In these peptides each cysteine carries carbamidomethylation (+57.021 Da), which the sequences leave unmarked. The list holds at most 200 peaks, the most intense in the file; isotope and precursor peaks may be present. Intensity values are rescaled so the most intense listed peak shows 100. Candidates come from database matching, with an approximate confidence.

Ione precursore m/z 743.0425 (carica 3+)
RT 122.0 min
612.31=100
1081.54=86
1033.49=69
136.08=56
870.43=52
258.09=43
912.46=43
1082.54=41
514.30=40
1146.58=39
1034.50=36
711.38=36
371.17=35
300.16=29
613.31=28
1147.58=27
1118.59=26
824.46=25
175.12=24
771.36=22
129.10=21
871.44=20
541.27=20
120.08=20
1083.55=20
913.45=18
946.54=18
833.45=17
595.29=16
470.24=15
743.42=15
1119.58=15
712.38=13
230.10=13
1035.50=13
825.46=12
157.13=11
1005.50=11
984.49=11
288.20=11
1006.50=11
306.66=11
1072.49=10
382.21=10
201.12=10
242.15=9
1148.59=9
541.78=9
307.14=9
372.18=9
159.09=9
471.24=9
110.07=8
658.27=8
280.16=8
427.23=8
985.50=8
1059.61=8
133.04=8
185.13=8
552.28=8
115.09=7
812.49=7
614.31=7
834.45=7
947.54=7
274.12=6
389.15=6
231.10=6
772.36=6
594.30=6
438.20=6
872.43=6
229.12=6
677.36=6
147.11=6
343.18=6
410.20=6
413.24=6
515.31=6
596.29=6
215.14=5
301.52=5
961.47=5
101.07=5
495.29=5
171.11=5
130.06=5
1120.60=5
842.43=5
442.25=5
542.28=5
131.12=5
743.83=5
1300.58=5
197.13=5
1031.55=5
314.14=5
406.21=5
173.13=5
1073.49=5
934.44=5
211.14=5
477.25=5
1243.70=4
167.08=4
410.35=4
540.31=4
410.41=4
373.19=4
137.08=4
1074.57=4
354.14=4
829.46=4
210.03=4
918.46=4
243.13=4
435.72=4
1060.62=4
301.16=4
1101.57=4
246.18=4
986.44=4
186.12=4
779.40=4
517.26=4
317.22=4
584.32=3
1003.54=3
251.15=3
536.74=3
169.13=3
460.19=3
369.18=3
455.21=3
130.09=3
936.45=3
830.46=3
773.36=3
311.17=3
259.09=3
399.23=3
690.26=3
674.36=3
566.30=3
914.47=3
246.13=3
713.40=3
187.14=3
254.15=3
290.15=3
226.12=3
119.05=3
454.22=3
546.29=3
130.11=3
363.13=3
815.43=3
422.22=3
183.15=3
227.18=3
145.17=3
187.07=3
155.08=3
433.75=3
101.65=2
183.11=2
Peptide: N(+0.98)GAREEIVYIPCIVPPQDR, 98%
Elemental formula: C97H155N27O31S | Calculated mass: 2226.1103 Da | Error: -2.1 ppm | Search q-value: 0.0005 | Order not fixed by the main ion series: N1-R4, P15-Q17
Peaks accounted for: 101.07 immonium Q, 133.04 immonium C(cam), 136.08 immonium Y, 137.08 immonium Y isotope, 169.13 internal VP-CO, 175.12 y1, 183.15 internal IP-CO, 197.13 internal VP, 211.14 internal IP, 215.14 internal EI-CO, 226.12 internal PQ, 230.10 internal PC-CO, 243.13 internal EI, 246.13 internal CI-CO, 258.09 internal PC, 259.09 internal PC isotope, 274.12 internal CI, 290.15 y2, 306.66 y5++, 371.17 internal IPC, 372.18 internal EEI, 373.19 internal CIV, 435.72 b8++, 438.20 internal PPQD, 470.24 internal PCIV, 471.24 internal EEIV, 517.26 b9++, 541.27 y9++, 594.30 y5-H2O, 595.29 y5-NH3, 596.29 y5-NH3 isotope, 612.31 y5, 613.31 y5 isotope, 614.31 y5 2nd isotope, 658.27 b6, 711.38 y6, 712.38 y6 isotope, 771.36 b7, 772.36 b7 isotope, 773.36 b7 2nd isotope, 824.46 y7, 825.46 y7 isotope, 842.43 a8, 870.43 b8, 871.44 b8 isotope, 872.43 b8 2nd isotope, 914.47 y15++, 984.49 y8, 985.50 y8 isotope, 1005.50 a9, 1006.50 a9 isotope, 1033.49 b9, 1034.50 b9 isotope, 1035.50 b9 2nd isotope, 1081.54 y9, 1082.54 y9 isotope, 1083.55 y9 2nd isotope, 1118.59 a10, 1119.58 a10 isotope, 1146.58 b10, 1147.58 b10 isotope, 1148.59 b10 2nd isotope

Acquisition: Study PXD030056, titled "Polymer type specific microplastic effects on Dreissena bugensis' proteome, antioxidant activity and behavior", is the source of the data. Organism(s): Dreissena rostriformis bugensis. Digestive gland lysed in urea/thiourea/CHAPS buffer, sonicated, reduced, alkylated and trypsin-digested in solution; nano-LC on PepMap C18 (50 cm) with 170 min gradient; Q Exactive HF-X data-dependent acquisition, top 15. The sample: material: digestive gland. Protein digestion was performed with trypsin. Acquisition was done on Q Exactive HF-X.